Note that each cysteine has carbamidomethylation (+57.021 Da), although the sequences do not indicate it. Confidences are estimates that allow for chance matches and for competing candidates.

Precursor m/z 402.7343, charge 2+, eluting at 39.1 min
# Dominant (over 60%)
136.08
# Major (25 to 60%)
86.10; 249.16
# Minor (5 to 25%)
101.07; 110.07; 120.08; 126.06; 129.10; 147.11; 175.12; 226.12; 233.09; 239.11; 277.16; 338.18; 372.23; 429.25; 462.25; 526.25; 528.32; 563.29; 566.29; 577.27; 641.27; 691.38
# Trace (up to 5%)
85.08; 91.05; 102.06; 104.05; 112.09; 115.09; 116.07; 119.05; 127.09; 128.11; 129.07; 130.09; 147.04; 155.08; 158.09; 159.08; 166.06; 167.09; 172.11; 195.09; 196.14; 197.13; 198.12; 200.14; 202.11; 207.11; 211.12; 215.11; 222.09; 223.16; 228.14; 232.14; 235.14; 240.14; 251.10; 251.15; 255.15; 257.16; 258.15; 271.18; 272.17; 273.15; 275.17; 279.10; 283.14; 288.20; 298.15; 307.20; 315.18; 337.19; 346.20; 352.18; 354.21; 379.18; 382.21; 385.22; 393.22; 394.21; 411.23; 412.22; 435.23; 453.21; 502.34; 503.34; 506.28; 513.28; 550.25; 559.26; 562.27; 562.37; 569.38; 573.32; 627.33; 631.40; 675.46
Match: LYVGPQK (confident, 99%)
Mods: none; Chemical formula: C38H61N9O10; Theoretical neutral mass: 803.4541 Da; Explained intensity: 56%; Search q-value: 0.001; Protein: protein-glutamine gamma-glutamyltransferase (A0A8R2R716); Location: 544-550; Taxon: Bombyx mori; Observed mass: 803.454 Da
Fragment ions: [(86.10, "imm L/I"), (101.07, "imm Q"), (127.09, "internal-GP-CO"), (129.10, "y1-H2O"), (130.09, "y1-NH3"), (136.08, "imm Y"), (147.11, "y1"), (155.08, "internal-GP"), (198.12, "internal-PQ-CO"), (226.12, "internal-PQ"), (249.16, "a2"), (257.16, "y2-H2O"), (258.15, "y2-NH3"), (275.17, "y2"), (277.16, "b2"), (283.14, "internal-GPQ"), (346.20, "y6 2+"), (354.21, "y3-H2O"), (372.23, "y3"), (382.21, "internal-VGPQ"), (411.23, "y4-H2O"), (412.22, "y4-NH3"), (429.25, "y4"), (528.32, "y5"), (691.38, "y6")]

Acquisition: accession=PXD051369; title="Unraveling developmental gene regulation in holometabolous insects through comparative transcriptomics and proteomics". The sample was obtained from Bombyx mori. The sample: material: whole animal; time: pupa, day 3 post-pupation; stage: pupa. Digestion: trypsin. MS2 spectra: HCD, acquired on Orbitrap Exploris 480.